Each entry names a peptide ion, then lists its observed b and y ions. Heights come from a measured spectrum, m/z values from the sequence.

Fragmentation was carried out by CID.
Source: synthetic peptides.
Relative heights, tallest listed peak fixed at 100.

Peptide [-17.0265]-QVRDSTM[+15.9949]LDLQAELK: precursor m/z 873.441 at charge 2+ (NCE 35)
[260.197,12] y2
[367.209,3] b3
[389.239,3] y3
[460.277,13] y4
[465.269,2] y8++
[482.236,19] b4
[523.235,5] b9++
[538.786,2] y9++
[569.268,4] b5
[579.777,8] b10++
[588.335,8] y5
[643.806,4] b11++
[670.315,11] b6
[679.324,33] b12++
[701.419,85] y6
[743.846,2] b13++
[768.390,2] y13++
[800.388,3] b14++
[816.446,15] y7
[817.351,25] b7
[817.925,5] y14++
[929.530,5] y8
[930.435,20] b8
[1045.462,100] b9
[1076.566,6] y9
[1158.546,23] b10
[1177.613,3] y10
[1264.645,13] y11
[1286.604,26] b11
[1357.642,13] b12
[1379.672,3] y12
[1486.684,52] b13
[1535.773,13] y13
[1599.768,20] b14

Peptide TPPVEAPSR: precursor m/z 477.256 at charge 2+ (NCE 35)
[199.108,17] b2
[296.160,2] b3
[359.204,7] y3
[378.206,85] y7++
[395.229,5] b4
[426.732,49] y8++
[430.241,10] y4
[524.271,5] b5
[559.283,20] y5
[595.309,4] b6
[658.352,8] y6
[755.405,100] y7

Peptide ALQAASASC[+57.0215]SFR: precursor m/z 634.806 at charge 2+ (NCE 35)
[185.128,1] b2
[313.187,13] b3
[322.187,15] y2
[384.224,16] b4
[409.219,23] y3
[443.198,1] y8++
[455.261,48] b5
[542.293,63] b6
[569.250,38] y4
[599.288,2] y11++
[613.330,30] b7
[656.282,81] y5
[700.362,21] b8
[727.319,48] y6
[814.351,100] y7
[860.393,7] b9
[885.388,38] y8
[947.425,12] b10
[956.425,37] y9
[1084.484,3] y10
[1094.494,7] b11

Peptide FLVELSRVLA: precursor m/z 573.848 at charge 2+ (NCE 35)
[203.139,9] y2
[261.160,6] b2
[302.207,2] y3
[360.228,1] b3
[423.248,5] b7++
[443.771,2] y8++
[458.309,5] y4
[472.782,33] b8++
[489.271,4] b4
[529.324,100] b9++
[545.341,7] y5
[602.355,5] b5
[658.425,3] y6
[689.387,3] b6
[787.467,7] y7
[845.488,6] b7
[886.536,10] y8
[944.556,39] b8

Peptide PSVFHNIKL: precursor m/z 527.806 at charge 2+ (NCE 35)
[185.092,6] b2
[260.197,14] y2
[284.160,8] b3
[341.669,9] b6++
[373.281,3] y3
[386.229,6] y6++
[398.211,6] b7++
[431.229,5] b4
[435.763,5] y7++
[462.259,100] b8++
[479.279,18] y8++
[487.324,11] y4
[568.288,11] b5
[624.383,17] y5
[682.331,11] b6
[771.451,23] y6
[795.415,53] b7
[870.520,13] y7
[923.510,11] b8
[957.552,7] y8

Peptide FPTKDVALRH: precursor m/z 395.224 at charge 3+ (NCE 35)
[156.077,18] y1
[213.135,4] y3++
[245.128,5] b2
[248.653,7] y4++
[295.153,2] b5++
[298.187,20] y5++
[312.178,5] y2
[344.687,4] b6++
[346.176,49] b3
[355.701,4] y6++
[380.205,15] b7++
[419.748,4] y7++
[425.262,22] y3
[470.272,31] y8++
[474.271,5] b4
[496.299,13] y4
[514.798,27] b9++
[518.799,100] y9++
[589.298,9] b5
[595.367,2] y5
[710.394,2] y6